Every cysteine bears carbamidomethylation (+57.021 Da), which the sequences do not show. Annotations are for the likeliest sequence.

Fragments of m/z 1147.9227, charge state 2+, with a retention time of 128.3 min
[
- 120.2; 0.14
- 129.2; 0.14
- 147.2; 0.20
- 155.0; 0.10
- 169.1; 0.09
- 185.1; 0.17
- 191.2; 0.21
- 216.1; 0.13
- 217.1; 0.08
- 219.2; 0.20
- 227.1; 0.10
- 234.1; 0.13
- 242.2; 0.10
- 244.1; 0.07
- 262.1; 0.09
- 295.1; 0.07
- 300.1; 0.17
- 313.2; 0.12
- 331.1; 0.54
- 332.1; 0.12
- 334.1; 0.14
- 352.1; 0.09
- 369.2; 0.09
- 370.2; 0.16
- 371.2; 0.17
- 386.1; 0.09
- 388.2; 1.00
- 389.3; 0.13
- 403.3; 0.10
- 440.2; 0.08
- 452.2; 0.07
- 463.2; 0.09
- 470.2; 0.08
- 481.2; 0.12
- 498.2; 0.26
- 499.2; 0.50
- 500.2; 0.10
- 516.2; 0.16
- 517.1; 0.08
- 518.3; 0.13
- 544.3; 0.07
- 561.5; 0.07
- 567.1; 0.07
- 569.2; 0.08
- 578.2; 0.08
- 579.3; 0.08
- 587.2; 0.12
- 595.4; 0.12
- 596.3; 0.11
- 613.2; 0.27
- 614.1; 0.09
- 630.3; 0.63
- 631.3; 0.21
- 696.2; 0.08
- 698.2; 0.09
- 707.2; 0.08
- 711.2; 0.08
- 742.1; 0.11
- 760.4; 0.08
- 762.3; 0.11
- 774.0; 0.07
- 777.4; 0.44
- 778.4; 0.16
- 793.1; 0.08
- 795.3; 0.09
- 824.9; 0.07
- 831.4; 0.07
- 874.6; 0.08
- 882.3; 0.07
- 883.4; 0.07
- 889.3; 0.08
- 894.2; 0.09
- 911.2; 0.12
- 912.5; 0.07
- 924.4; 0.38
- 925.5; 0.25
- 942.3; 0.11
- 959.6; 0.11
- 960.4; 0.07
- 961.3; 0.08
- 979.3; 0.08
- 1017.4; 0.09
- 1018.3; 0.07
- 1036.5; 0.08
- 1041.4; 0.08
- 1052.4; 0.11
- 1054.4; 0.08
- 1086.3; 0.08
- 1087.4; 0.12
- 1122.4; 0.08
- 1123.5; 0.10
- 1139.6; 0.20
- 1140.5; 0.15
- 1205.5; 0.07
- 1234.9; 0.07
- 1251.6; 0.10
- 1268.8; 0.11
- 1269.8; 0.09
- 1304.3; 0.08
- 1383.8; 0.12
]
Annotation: y1-H2O = 129.2, y1 = 147.2, a2 = 191.2, y2-H2O = 216.1, b2 = 219.2, y2 = 234.1, y3-H2O = 313.2, y3 = 331.1, b3 = 334.1, y4-H2O = 370.2, y4-NH3 = 371.2, y4 = 388.2, y4+i = 389.3, b4-H3PO4 = 403.3, y5-NH3 = 499.2, y5-NH3+i = 500.2, y5 = 516.2, b5-H3PO4 = 518.3, y10-H2O(2+) = 561.5, y6 = 630.3, y6+i = 631.3, y7-NH3 = 760.4, y7 = 777.4, y7+i = 778.4, y14-H2O(2+) = 831.4, b7-H2O = 894.2, y8 = 924.4, y8+i = 925.5, y9 = 1052.4, y10 = 1139.6, y10+i = 1140.5, y11-NH3 = 1251.6, y12 = 1383.8
Suggested sequence: FADS[+79.9663]DS[+79.9663]EDESQFFNQGPSK, 99%
Elemental formula: C91H129N23O43P2 | Calculated monoisotopic mass: 2293.8090 Da | Matched intensity: 53% | Bond coverage: 13 of 18 | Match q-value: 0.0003 | Protein's organism: Saccharomyces cerevisiae | Neutral mass: 2293.831 Da

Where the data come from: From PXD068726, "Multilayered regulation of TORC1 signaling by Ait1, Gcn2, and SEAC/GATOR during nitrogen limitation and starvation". Organism(s): Saccharomyces cerevisiae. The sample was digested using trypsin. Measurements were performed with Orbitrap Fusion Lumos as the instrument. MS2 resolution: low (0.5 m/z tolerance).